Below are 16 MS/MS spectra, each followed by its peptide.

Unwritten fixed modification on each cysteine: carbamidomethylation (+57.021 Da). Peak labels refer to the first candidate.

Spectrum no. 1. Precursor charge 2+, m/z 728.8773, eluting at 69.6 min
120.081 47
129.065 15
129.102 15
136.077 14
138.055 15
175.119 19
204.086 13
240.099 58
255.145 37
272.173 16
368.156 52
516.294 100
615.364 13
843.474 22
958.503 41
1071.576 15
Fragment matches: 175.119 = y1; 272.173 = y2; 516.294 = y4; 615.364 = y5; 843.474 = y7; 958.503 = y8; 1071.576 = y9; 255.145 = y2-NH3; 240.099 = b2-H2O; 368.156 = b3-H2O; 120.081 = imm(F)
Call: EQQIDDLVPFPR
Assignment confidence: very strong, 99%
Chemical formula: C65H101N17O21
Matched intensity: 85%
Stretches of unproven order: E1-Q3, D6-L7, P9-F10

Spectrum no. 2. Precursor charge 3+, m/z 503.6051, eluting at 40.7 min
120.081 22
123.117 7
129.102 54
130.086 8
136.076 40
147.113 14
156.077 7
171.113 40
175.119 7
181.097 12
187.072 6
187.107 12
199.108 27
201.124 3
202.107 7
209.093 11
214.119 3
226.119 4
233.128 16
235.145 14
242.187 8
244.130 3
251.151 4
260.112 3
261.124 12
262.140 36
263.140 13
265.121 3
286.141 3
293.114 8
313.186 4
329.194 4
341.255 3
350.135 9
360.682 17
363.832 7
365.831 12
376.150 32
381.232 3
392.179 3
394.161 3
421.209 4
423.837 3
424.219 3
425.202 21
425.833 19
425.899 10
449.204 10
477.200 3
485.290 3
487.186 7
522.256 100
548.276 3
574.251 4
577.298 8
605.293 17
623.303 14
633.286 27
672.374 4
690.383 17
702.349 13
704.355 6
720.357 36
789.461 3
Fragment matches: 147.113 = y1; 262.140 = y2; 425.202 = y3; 522.256 = y4; 623.303 = y5; 720.357 = y6; 360.682 = y6++; 242.187 = b2; 341.255 = b3; 690.383 = b6; 129.102 = y1-H2O; 130.086 = y1-NH3; 244.130 = y2-H2O; 605.293 = y5-H2O; 702.349 = y6-H2O; 672.374 = b6-H2O; 171.113 = PT-CO internal; 181.097 = PT-H2O internal; 187.072 = EG internal; 199.108 = PT internal; 233.128 = PY-CO internal; 235.145 = VY-CO internal; 261.124 = PY internal; 263.140 = VY internal; 265.121 = YE-CO internal; 286.141 = EGV internal; 293.114 = YE internal; 350.135 = YEG internal; 376.150 = PYD internal; 392.179 = VYE internal; 449.204 = VYEG internal; 477.200 = TPYD internal; 574.251 = PTPYD internal; 136.076 = imm(Y)
Call: LKVYEGVPTPYDK
Assignment confidence: very strong, 99%
Chemical formula: C71H109N15O21
Matched intensity: 74%
Stretches of unproven order: L1-K2, Y4-G6

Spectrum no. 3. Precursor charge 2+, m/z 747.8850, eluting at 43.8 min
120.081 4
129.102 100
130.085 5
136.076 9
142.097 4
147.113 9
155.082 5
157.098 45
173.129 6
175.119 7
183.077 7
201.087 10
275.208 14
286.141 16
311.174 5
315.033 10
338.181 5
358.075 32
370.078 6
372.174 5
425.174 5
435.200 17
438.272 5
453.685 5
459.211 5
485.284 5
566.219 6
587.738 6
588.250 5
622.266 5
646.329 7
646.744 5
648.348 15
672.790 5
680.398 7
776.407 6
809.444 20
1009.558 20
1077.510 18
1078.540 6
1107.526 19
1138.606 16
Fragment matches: 147.113 = y1; 275.208 = y2; 438.272 = y3; 680.398 = y5; 809.444 = y6; 1009.558 = y8; 1138.606 = y9; 157.098 = b2; 286.141 = b3; 130.085 = y1-NH3; 129.102 = a2; 183.077 = EA-H2O internal; 201.087 = EA internal; 372.174 = IEE internal; 459.211 = ESIE internal; 136.076 = imm(Y)
Call: GVEAESIEELYKK
Assignment confidence: very strong, 99%
Chemical formula: C66H107N15O24
Matched intensity: 57%
Stretches of unproven order: G1-V2, S6-I7, E9-L10

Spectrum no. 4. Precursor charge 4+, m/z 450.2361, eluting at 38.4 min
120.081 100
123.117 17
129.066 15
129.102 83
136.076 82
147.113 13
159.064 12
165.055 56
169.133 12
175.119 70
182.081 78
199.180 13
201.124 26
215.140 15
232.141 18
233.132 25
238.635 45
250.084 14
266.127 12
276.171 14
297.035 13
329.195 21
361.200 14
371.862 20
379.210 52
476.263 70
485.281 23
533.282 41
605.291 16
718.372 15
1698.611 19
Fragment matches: 175.119 = y1; 232.141 = y2; 379.210 = y3; 476.263 = y4; 238.635 = y4++; 533.282 = y5; 266.127 = b2; 361.200 = b6++; 129.066 = AG internal; 120.081 = imm(F)
Call: QHKVDIESVAGTGPFGR
Assignment confidence: strong, 90%
Chemical formula: C78H124N24O25
Matched intensity: 43%
Stretches of unproven order: Q1-H2, K3-I6, E7-T12

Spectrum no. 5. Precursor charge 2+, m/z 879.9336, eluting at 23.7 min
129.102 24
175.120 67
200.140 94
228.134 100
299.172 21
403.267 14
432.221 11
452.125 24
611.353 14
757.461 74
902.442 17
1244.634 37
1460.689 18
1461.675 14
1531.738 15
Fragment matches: 403.267 = y4; 757.461 = y8; 1244.634 = y13; 1460.689 = y15; 1531.738 = y16; 228.134 = b2; 299.172 = b3; 129.102 = y1-H2O; 200.140 = a2
Call: NLASEGDSNNPGSLAGKK
Assignment confidence: strong, 90%
Chemical formula: C71H119N23O29
Matched intensity: 73%
Stretches of unproven order: N1-L2, S4-E5, G6-N10, P11-L14, A15-K18

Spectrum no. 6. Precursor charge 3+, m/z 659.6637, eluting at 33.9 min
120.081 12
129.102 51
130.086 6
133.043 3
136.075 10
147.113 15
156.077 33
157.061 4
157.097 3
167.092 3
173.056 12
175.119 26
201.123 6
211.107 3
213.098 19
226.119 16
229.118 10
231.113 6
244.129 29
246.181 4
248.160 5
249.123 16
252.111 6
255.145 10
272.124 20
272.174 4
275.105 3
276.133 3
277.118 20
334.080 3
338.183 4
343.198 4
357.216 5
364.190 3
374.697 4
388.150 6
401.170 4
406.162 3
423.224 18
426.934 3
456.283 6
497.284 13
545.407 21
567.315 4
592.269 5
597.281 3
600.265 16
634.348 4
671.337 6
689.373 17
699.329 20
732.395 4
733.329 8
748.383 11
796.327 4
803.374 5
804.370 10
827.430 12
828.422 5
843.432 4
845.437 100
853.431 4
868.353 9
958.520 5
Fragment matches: 147.113 = y1; 246.181 = y2; 497.284 = y5; 634.348 = y6; 748.383 = y8; 374.697 = y8++; 845.437 = y9; 423.224 = y9++; 958.520 = y10; 853.431 = y16++; 173.056 = b2; 272.124 = b3; 401.170 = b4; 129.102 = y1-H2O; 130.086 = y1-NH3; 828.422 = y9-NH3; 244.129 = a3; 252.111 = GGH internal; 343.198 = VDK internal; 357.216 = DKI internal; 388.150 = EFE-H2O internal; 406.162 = EFE internal; 456.283 = VDKI internal; 120.081 = imm(F)
Call: DGVEFEVDKIPGGHGGHVK
Assignment confidence: very strong, 99%
Chemical formula: C87H133N25O28
Matched intensity: 49%
Stretches of unproven order: D1-G2, F5-K9, G15-H17

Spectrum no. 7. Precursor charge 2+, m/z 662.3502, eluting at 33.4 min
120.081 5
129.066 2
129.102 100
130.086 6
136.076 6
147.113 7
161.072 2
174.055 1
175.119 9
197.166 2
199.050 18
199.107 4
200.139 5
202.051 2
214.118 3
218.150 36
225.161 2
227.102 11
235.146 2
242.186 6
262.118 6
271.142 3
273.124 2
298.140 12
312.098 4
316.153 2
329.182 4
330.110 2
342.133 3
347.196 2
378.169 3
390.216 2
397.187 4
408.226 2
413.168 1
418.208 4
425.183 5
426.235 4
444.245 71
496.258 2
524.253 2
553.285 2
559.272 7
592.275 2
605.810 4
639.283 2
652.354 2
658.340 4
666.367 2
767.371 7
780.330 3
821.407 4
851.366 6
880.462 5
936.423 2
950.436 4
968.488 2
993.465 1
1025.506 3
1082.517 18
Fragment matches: 147.113 = y1; 218.150 = y2; 347.196 = y3; 444.245 = y4; 559.272 = y5; 658.340 = y6; 821.407 = y7; 1025.506 = y9; 1082.517 = y10; 605.810 = y11++; 242.186 = b2; 666.367 = b6; 880.462 = b8; 129.102 = y1-H2O; 130.086 = y1-NH3; 200.139 = y2-H2O; 329.182 = y3-H2O; 426.235 = y4-H2O; 225.161 = b2-NH3; 199.107 = PE-CO internal; 227.102 = PE internal; 262.118 = GGF internal; 298.140 = PEA internal; 378.169 = YVD internal; 390.216 = KGGF internal; 413.168 = DPEA internal; 425.183 = GGFY internal; 120.081 = imm(F); 136.076 = imm(Y)
Call: LKGGFYVDPEAK
Assignment confidence: very strong, 99%
Chemical formula: C62H94N14O18
Matched intensity: 76%
Stretches of unproven order: G4-F5

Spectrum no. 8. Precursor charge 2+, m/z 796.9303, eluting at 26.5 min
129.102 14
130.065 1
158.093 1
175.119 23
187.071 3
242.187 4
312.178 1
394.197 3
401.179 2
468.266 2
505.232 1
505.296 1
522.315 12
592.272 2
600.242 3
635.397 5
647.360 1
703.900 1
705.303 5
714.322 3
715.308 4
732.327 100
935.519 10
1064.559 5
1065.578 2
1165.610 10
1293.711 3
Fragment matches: 175.119 = y1; 312.178 = y2; 522.315 = y4; 635.397 = y5; 935.519 = y7; 468.266 = y7++; 1064.559 = y8; 1165.610 = y9; 1293.711 = y10; 647.360 = y10++; 703.900 = y11++; 187.071 = b2; 158.093 = y1-NH3; 505.296 = y4-NH3
Call: GEIKTEHYLPIHR
Assignment confidence: very strong, 99%
Chemical formula: C72H113N21O20
Matched intensity: 35%
Stretches of unproven order: G1-E2, H7-Y8, P10-I11

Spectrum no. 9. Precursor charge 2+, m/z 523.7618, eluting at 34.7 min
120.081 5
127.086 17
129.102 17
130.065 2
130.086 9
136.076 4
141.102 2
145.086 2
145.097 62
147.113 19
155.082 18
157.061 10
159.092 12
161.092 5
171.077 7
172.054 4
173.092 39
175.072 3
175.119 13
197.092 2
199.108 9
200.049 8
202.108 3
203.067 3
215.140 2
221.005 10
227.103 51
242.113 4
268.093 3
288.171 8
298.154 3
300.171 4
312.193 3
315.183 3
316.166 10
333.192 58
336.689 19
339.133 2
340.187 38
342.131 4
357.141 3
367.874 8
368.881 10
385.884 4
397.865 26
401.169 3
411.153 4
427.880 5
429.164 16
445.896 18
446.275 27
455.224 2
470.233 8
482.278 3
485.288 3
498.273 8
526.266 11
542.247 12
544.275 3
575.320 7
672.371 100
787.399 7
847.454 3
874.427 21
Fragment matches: 147.113 = y1; 333.192 = y2; 446.275 = y3; 575.320 = y4; 672.371 = y5; 336.689 = y5++; 787.399 = y6; 874.427 = y7; 173.092 = b2; 129.102 = y1-H2O; 130.086 = y1-NH3; 315.183 = y2-H2O; 316.166 = y2-NH3; 155.082 = b2-H2O; 242.113 = b3-H2O; 357.141 = b4-H2O; 145.097 = a2; 175.072 = SD-CO internal; 199.108 = PE-CO internal; 203.067 = SD internal; 227.103 = PE internal; 300.171 = IW internal; 340.187 = PEI internal; 342.131 = DPE internal; 401.169 = TSDP internal; 429.164 = SDPE internal; 526.266 = PEIW internal; 159.092 = imm(W)
Call: ATSDPEIWK
Assignment confidence: very strong, 99%
Chemical formula: C47H71N11O16
Matched intensity: 71%
Stretches of unproven order: A1-T2

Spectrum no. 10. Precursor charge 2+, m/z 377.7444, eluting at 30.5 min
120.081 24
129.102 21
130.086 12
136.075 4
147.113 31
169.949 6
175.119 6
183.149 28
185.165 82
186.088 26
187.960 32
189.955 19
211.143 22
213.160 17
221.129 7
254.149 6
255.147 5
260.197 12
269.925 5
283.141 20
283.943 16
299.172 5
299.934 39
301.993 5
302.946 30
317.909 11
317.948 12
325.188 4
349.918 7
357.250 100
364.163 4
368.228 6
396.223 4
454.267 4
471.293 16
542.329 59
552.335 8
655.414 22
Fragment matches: 147.113 = y1; 260.197 = y2; 357.250 = y3; 471.293 = y4; 542.329 = y5; 655.414 = y6; 213.160 = b2; 129.102 = y1-H2O; 130.086 = y1-NH3; 454.267 = y4-NH3; 185.165 = a2; 183.149 = PL-CO internal; 186.088 = AN internal; 211.143 = PL internal; 283.141 = ANP internal; 299.172 = LAN internal; 325.188 = NPL internal; 396.223 = LANP internal
Call: VLANPLK
Assignment confidence: very strong, 99%
Chemical formula: C35H63N9O9
Matched intensity: 66%
Stretches of unproven order: none

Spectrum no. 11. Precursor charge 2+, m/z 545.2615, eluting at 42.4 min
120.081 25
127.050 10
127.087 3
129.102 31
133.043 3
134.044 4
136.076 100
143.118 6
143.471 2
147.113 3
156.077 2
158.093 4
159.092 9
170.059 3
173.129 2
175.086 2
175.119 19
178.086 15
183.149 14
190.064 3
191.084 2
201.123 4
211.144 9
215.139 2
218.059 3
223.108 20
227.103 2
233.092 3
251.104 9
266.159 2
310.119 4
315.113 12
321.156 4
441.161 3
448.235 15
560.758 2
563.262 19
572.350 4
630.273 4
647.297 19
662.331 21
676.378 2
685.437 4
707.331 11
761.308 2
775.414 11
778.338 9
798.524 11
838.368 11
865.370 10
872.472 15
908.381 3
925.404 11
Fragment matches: 175.119 = y1; 448.235 = y3; 563.262 = y4; 662.331 = y5; 775.414 = y6; 872.472 = y7; 218.059 = b2; 315.113 = b3; 158.093 = y1-NH3; 133.043 = a1; 190.064 = a2
Call: CGPLVDLCR
Assignment confidence: very strong, 99%
Chemical formula: C44H76N14O14S2
Matched intensity: 24%
Stretches of unproven order: C1-G2, L7-C8

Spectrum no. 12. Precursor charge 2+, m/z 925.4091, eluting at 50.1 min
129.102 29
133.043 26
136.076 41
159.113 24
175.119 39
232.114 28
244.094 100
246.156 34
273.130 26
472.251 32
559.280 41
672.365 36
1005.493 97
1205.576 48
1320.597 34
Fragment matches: 175.119 = y1; 246.156 = y2; 472.251 = y4; 559.280 = y5; 672.365 = y6; 1005.493 = y9; 1205.576 = y11; 1320.597 = y12
Call: AGNDATDAEGFELSPEAR
Assignment confidence: strong, 90%
Chemical formula: C76H116N22O32
Matched intensity: 57%
Stretches of unproven order: A1-T6, A8-E9, G10-E12, P15-E16

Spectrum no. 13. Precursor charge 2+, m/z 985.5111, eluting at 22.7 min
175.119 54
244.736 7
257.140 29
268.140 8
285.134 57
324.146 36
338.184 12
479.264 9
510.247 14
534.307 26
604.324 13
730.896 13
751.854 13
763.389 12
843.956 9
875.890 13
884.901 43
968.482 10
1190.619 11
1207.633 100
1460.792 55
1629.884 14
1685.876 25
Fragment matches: 175.119 = y1; 534.307 = y4; 1207.633 = y10; 604.324 = y10++; 1460.792 = y13; 730.896 = y13++; 1685.876 = y16; 285.134 = b2; 510.247 = b5; 763.389 = b8; 1190.619 = y10-NH3; 324.146 = b3-H2O; 257.140 = a2
Call: HFGPAPGVPHSHSKPYVR
Assignment confidence: strong, 90%
Chemical formula: C91H132N28O22
Matched intensity: 76%
Stretches of unproven order: H1-F2, G3-A5, P6-V8, P9-K14, P15-V17

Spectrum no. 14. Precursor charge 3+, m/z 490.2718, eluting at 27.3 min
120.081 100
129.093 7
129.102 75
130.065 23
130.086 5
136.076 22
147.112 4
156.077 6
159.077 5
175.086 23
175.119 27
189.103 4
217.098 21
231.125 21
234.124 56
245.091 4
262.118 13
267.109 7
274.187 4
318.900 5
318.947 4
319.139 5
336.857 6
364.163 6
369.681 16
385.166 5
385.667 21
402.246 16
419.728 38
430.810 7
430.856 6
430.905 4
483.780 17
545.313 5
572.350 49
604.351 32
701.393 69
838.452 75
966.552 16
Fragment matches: 175.119 = y1; 274.187 = y2; 402.246 = y3; 572.350 = y5; 701.393 = y6; 838.452 = y7; 419.728 = y7++; 966.552 = y8; 483.780 = y8++; 604.351 = y11++; 262.118 = b2; 319.139 = b3; 245.091 = b2-NH3; 234.124 = a2; 267.109 = HE internal; 120.081 = imm(F)
Call: NFGAIKHEGIQVR
Assignment confidence: very strong, 99%
Chemical formula: C65H105N21O18
Matched intensity: 64%
Stretches of unproven order: N1-F2, A4-I5, G9-I10

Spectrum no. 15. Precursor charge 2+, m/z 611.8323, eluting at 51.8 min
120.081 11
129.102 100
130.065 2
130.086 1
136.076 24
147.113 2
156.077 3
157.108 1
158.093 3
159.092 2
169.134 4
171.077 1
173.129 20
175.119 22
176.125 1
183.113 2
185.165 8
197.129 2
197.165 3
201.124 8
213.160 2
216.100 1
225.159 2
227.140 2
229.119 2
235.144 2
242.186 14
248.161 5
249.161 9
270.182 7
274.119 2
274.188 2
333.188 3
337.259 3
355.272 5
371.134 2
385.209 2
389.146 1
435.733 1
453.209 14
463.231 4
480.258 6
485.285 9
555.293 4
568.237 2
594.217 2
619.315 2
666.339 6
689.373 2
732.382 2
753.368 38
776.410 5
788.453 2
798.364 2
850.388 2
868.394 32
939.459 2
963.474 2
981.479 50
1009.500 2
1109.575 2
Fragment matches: 175.119 = y1; 333.188 = y3; 480.258 = y4; 666.339 = y5; 753.368 = y6; 868.394 = y7; 981.479 = y8; 1109.575 = y9; 555.293 = y9++; 242.186 = b2; 355.272 = b3; 157.108 = y1-H2O; 158.093 = y1-NH3; 463.231 = y4-NH3; 850.388 = y7-H2O; 963.474 = y8-H2O; 225.159 = b2-NH3; 337.259 = b3-H2O; 201.124 = ID-CO internal; 229.119 = ID internal; 274.119 = SW internal; 371.134 = DSW-H2O internal; 389.146 = DSW internal; 120.081 = imm(F); 159.092 = imm(W); 176.125 = y1 13C
Call: LKIDSWFGTR
Assignment confidence: very strong, 99%
Chemical formula: C57H87N15O15
Matched intensity: 48%
Stretches of unproven order: G8-T9

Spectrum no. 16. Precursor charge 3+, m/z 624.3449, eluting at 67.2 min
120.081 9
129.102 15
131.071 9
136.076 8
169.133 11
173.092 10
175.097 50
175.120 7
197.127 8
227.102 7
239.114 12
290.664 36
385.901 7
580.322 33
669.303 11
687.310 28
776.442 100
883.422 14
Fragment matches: 175.120 = y1; 580.322 = y6; 290.664 = y6++; 776.442 = y8; 239.114 = b2; 687.310 = b6; 669.303 = b6-H2O; 169.133 = PV-CO internal; 197.127 = PV internal; 120.081 = imm(F)
Call: HTVFDSPVVLPVPPGGPR
Assignment confidence: strong, 90%
Chemical formula: C87H135N23O23
Matched intensity: 68%
Stretches of unproven order: H1-T2, V3-S6, P7-L10, P11-V12, P13-P17

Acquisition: The sample was prepared from Arabidopsis thaliana. Conditions of this sample: material: seedlings; time: 10 days growth; medium: liquid half-strength Murashige and Skoog with 1% sucrose; extract: microsomal fraction, anti-GFP immunoprecipitation. The digesting enzyme was trypsin. MS2 spectra: HCD, acquired on Q Exactive HF.